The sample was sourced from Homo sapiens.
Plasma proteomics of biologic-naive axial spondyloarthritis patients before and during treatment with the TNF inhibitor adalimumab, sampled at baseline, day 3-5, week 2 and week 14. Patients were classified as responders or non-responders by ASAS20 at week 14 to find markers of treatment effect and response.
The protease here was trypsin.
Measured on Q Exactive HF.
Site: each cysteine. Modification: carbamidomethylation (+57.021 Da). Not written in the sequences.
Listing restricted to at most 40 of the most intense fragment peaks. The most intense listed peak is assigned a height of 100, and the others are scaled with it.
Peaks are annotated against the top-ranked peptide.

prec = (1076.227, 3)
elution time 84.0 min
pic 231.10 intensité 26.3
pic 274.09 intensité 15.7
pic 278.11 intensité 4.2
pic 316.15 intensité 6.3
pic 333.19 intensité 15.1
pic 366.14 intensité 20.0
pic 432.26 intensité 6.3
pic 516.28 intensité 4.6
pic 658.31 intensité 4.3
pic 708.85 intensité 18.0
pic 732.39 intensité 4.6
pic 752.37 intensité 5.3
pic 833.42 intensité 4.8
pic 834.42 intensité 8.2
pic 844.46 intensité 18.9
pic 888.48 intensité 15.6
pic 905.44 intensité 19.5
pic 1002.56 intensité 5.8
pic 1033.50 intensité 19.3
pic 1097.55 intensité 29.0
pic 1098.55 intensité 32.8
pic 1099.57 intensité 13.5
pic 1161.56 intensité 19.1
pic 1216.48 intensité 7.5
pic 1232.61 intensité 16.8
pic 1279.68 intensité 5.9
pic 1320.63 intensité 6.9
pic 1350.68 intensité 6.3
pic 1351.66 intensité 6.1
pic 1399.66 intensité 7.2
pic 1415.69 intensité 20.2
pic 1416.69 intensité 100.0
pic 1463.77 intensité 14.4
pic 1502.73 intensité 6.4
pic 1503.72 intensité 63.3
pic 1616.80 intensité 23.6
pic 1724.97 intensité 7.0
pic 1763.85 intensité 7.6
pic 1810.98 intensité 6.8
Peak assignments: 333.19: y3, 432.26: y4, 834.42: y7, 905.44: y8, 1033.50: y9, 1161.56: y10, 1232.61: y11, 1416.69: y13, 708.85: y13++, 1503.72: y14, 752.37: y14++, 1616.80: y15, 1763.85: y16, 1002.56: b9, 1279.68: b11, 1350.68: b12, 1463.77: b13, 732.39: b13++, 1810.98: b16, 1399.66: y13-NH3, 1099.57: b10-NH3, 278.11: internal NY, 316.15: internal Q[+0.9840]VS
Sequences that fit:
1. LTGKIDFLNNYALFLSPSAQQASWQ[+0.9840]VSAR | strong, 85%
2. none of these | very weak, 15%
Molecular formula: C147H224N38O44
Matched intensity: 64%
Protein: Apolipoprotein B-100 (APOB, P04114)
Residues: 3064-3092
Observed mass: 3225.659 Da